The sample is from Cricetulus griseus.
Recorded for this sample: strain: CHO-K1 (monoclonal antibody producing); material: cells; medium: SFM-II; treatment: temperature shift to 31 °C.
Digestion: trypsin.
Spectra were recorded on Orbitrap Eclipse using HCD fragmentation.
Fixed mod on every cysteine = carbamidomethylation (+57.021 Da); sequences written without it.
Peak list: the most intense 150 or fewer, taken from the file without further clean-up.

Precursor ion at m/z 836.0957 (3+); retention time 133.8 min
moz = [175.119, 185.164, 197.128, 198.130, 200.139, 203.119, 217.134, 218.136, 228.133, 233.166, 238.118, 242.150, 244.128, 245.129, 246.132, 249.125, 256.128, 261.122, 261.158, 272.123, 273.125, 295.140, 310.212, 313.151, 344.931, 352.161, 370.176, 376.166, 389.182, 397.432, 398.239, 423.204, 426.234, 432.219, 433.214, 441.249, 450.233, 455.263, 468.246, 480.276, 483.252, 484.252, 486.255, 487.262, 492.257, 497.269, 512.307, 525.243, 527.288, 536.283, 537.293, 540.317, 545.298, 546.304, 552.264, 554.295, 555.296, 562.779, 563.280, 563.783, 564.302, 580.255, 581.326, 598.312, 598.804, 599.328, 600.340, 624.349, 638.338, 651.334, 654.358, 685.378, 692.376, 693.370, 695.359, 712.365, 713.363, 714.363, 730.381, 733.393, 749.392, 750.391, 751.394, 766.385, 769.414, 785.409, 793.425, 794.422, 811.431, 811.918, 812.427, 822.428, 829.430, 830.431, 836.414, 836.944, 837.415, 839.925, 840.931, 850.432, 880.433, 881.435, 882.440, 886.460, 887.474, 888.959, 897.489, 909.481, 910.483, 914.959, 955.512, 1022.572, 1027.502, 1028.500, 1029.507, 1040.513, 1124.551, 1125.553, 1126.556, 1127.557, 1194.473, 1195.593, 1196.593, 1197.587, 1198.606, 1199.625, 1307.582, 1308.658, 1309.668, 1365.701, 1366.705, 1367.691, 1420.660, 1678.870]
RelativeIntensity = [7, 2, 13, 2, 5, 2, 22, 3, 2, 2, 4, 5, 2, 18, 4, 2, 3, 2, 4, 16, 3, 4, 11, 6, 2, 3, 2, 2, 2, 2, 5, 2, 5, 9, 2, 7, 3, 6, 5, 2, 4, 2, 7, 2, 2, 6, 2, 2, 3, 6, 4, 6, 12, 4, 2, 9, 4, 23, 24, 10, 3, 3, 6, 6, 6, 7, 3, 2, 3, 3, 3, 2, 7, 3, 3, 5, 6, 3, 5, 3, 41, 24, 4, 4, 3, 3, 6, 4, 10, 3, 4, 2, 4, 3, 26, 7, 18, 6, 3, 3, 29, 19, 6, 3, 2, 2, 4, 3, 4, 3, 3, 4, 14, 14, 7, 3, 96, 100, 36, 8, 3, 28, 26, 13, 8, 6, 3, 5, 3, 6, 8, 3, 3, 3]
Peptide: STTPVIMVGPGTGIAPFMGFIQER, 0.99
Modifications: none
Calculated mass: 2505.2760 Da
Precursor error: -4.3 ppm
Backbone bonds with an ion: 15 of 23
Measured neutral mass: 2505.265 Da
Residues whose order the peaks leave open: S1-V5, V8-G9, P10-T12, Q22-E23
Peak identities: 175.119 -> y1 | 197.128 -> int(PV) | 198.130 -> int(PV) isotope | 217.134 -> int(PF-CO) | 218.136 -> int(PF-CO) isotope | 233.166 -> int(FI-CO) | 238.118 -> int(PGT-H2O) | 242.150 -> int(IQ) | 245.129 -> int(PF) | 246.132 -> int(PF) isotope | 256.128 -> int(PGT) | 261.158 -> int(FI) | 272.123 -> b3-H2O | 273.125 -> b3-H2O isotope | 310.212 -> int(PVI) | 313.151 -> int(GPGT) | 376.166 -> int(PFM) | 426.234 -> int(PGTGI) | 432.219 -> y3 | 441.249 -> int(PVIM) | 468.246 -> b5-H2O | 486.255 -> b5 | 487.262 -> b5 isotope | 497.269 -> int(PGTGIA) | 527.288 -> y4-H2O | 540.317 -> int(PVIMV) | 545.298 -> y4 | 546.304 -> y4 isotope | 562.779 -> y9(2+) | 563.280 -> y9(2+) isotope | 563.783 -> y9(2+) 2nd isotope | 580.255 -> int(PFMGF) | 581.326 -> b6-H2O | 599.328 -> b6 | 692.376 -> y5 | 712.365 -> b7-H2O | 730.381 -> b7 | 749.392 -> y6 | 750.391 -> y6 isotope | 751.394 -> y6 2nd isotope | 811.431 -> b8-H2O | 880.433 -> y7 | 881.435 -> y7 isotope | 882.440 -> y7 2nd isotope | 886.460 -> b9 | 888.959 -> y17(2+) | 1027.502 -> y8 | 1028.500 -> y8 isotope | 1029.507 -> y8 2nd isotope | 1124.551 -> y9 | 1125.553 -> y9 isotope | 1126.556 -> y9 2nd isotope | 1127.557 -> y9 3rd isotope | 1195.593 -> y10 | 1196.593 -> y10 isotope | 1197.587 -> y10 2nd isotope | 1198.606 -> b13 | 1308.658 -> y11 | 1309.668 -> y11 isotope | 1365.701 -> y12 | 1366.705 -> y12 isotope